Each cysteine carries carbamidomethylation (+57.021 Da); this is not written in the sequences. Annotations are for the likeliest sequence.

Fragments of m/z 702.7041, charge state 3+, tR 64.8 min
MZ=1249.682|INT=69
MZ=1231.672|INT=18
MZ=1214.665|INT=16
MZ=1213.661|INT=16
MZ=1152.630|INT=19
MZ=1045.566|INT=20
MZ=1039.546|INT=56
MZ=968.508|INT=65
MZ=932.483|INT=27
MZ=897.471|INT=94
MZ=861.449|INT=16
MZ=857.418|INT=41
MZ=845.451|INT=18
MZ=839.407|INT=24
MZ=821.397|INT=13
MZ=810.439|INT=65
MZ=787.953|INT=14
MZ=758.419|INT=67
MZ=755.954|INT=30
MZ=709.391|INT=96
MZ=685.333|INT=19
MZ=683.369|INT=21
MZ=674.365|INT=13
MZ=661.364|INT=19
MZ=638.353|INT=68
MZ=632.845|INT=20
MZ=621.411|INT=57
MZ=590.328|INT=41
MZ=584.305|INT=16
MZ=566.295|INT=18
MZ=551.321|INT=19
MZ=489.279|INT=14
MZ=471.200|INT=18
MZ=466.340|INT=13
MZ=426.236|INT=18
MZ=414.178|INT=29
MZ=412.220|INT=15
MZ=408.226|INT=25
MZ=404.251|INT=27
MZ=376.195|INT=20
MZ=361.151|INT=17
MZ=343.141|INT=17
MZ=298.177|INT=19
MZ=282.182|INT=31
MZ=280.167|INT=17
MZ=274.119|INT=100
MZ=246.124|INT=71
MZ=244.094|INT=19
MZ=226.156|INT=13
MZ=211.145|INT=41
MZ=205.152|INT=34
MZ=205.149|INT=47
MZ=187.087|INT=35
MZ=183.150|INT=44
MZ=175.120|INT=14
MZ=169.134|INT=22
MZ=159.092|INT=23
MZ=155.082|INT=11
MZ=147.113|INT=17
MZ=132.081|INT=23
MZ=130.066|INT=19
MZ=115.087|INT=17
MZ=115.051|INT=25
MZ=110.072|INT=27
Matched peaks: y1 at 147.113, y4 at 404.251, y5 at 551.321, y6 at 638.353, y7 at 709.391, y8 at 810.439, y9 at 897.471, y10 at 968.508, y11 at 1039.546, y12 at 1152.630, y13 at 1249.682, b2 at 274.119, b3 at 361.151, b7 at 685.333, b9 at 857.418, y13-H2O at 1231.672, b3-H2O at 343.141, b4-H2O at 414.178, b5-H2O at 471.200, b9-H2O at 839.407, a2 at 246.124, int GP at 155.082, int PL-CO at 183.150, int PL at 211.145, int PVT-H2O at 280.167, int APL at 282.182, int PVT at 298.177, W immonium at 159.092
Leading candidate: SWSAGPVTAPLAASTASFSAVK
ID confidence: 99%
Chemical formula: C95H148N24O30
Theoretical neutral mass: 2105.0793 Da
Bonds covered: 14 of 21
From protein: Prickle planar cell polarity protein 3 (PRICKLE3, O43900)
Location: 381-402
Species: Homo sapiens
Observed mass: 2105.090 Da
Order not fixed by the main ion series: S1-W2, A4-V7, T8-A9, S19-V21

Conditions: The sample was obtained from Homo sapiens. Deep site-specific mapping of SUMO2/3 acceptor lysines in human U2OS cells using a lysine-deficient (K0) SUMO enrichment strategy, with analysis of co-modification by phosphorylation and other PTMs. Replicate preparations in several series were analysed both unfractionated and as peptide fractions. The peptides result from digestion with trypsin. Acquired with HCD fragmentation.